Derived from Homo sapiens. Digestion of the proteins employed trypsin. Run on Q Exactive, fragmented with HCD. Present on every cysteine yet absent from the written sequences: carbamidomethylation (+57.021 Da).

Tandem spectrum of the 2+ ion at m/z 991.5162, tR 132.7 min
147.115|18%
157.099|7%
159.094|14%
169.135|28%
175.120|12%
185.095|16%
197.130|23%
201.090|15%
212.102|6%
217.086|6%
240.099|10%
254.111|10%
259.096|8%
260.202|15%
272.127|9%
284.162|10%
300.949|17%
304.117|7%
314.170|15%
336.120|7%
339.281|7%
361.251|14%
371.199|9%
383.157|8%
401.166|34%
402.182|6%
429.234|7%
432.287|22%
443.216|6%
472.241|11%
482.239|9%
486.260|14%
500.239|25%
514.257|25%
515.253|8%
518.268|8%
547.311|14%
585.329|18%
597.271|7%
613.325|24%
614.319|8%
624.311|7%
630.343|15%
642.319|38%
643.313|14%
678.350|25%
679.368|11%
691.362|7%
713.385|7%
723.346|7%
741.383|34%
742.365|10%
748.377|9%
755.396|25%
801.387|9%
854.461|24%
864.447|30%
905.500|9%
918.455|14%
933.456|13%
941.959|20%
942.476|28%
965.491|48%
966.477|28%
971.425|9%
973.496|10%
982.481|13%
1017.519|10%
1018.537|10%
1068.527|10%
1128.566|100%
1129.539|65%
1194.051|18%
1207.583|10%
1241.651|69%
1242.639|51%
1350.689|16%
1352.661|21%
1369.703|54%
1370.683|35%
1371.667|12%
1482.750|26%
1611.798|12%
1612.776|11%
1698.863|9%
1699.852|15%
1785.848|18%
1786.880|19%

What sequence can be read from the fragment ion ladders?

The precursor is at m/z 991.5162, its charge is 2+, and its neutral mass is 1981.018 Da.

Start at 19.018 (water plus a proton) and follow the y series from the C-terminus:
y1 147.115: +128.097 = K
y2 260.202: +113.087 = L/I
y3 361.251: +101.049 = T
y4 432.287: +71.036 = A
y5 547.311: +115.024 = D
y6 678.350: +131.039 = M
y7 864.447: +186.097 = W
y8 965.491: +101.044 = T
y9 1128.566: +163.075 = Y
y10 1241.651: +113.085 = L/I
y11 1369.703: +128.052 = Q
y ion 1698.863: +329.160 = a gap, not read here
Step from the final y ion to the whole peptide (MH+): 283.16 = a gap, not read here

Reading the b ions from the N-terminus, with a proton (1.007) as the start:
b2 197.130: +196.123 = maybe P + V; order not shown
b3 284.162: +87.032 = S
b4 371.199: +87.037 = S
b5 500.239: +129.040 = E
b6 613.325: +113.086 = L/I
b7 741.383: +128.058 = Q
b8 854.461: +113.078 = L/I
b9 1017.519: +163.058 = Y

Sequence with mass gaps: [196.123]SSELQLYTWMDATLK. L stands for leucine or isoleucine, which have the same mass.

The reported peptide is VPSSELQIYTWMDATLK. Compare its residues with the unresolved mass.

The gap of 196.123 is VP, calculated 196.121.
Calculated mass 1980.987 Da; observed 1981.018 Da.

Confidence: very strong, 99%
Fragment annotation:
147.115: y1+
159.094: imm. W
169.135: a2+
197.130: b2+
260.202: y2+
272.127: internal PSS
284.162: b3+
304.117: internal SSE
361.251: y3+
371.199: b4+
432.287: y4+
472.241: a5+
500.239: b5+
514.257: internal PSSEL
547.311: y5+
585.329: a6+
613.325: b6+
678.350: y6+
713.385: a7+
741.383: b7+
854.461: b8+
864.447: y7+
933.456: y16-NH3++
941.959: y16++
965.491: y8+
982.481: precursor-H2O++
1017.519: b9+
1128.566: y9+
1241.651: y10+
1352.661: y11-NH3+
1369.703: y11+
1482.750: y12+
1611.798: y13+
1698.863: y14+
1699.852: y14+ iso1
1785.848: y15+